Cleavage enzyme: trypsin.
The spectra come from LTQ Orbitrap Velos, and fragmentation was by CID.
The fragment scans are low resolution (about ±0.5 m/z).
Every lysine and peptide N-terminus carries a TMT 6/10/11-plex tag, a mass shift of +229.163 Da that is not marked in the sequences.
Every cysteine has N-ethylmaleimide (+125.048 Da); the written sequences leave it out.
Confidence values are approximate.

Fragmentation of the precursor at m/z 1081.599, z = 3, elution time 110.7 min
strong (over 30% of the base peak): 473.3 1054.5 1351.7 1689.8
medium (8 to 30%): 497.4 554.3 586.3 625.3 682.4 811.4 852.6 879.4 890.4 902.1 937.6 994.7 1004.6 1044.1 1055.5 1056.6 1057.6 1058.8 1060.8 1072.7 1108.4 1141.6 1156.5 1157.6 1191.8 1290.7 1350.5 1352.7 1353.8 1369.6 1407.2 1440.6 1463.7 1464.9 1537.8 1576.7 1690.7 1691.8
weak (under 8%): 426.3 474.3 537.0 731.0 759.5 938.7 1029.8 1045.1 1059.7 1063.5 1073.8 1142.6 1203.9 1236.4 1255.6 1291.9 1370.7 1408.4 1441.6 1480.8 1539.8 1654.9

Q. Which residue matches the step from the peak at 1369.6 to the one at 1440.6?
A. Difference 71.0, in line with alanine (A) (residue mass 71.0).

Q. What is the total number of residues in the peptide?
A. It has 27 residues.

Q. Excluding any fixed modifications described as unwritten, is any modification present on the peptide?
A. No modifications to list.

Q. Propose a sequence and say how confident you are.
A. KLASLTPGFSGADVANVCNEAALIAAR
Assignment confidence: 99%
Other candidates: none in contention

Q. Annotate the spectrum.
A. {"1156.5": "y10+", "1255.6": "y11+", "1369.6": "y12+", "1440.6": "y13+", "1539.8": "y14+", "1654.9": "y15+", "1236.4": "y24++", "1072.7": "b6+", "537.0": "b6++", "731.0": "b10++", "759.5": "b11++", "852.6": "b13++", "902.1": "b14++", "937.6": "b15++", "994.7": "b16++", "1044.1": "b17++", "1350.5": "b22++", "1407.2": "b23++", "1463.7": "b24++", "1351.7": "y12-H2O+", "682.4": "b2-H2O+", "1054.5": "b6-H2O+", "1055.5": "b6-H2O+ isotope", "1073.8": "b6+ isotope", "1157.6": "y10+ isotope", "1352.7": "y12-H2O+ isotope", "1370.7": "y12+ isotope", "1441.6": "y13+ isotope"}

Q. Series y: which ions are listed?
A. y10, y11, y12, y13, y14, y15 and y24.

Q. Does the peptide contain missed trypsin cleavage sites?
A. 1; cleavage was missed after K1.

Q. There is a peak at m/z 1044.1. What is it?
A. Assignment for m/z 1044.1: b17++, i.e. the first 17 residues (KLASLTPGFSGADVANV), charge 2+.

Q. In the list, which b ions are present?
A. b6, b10, b11, b13, b14, b15, b16, b17, b22, b23 and b24.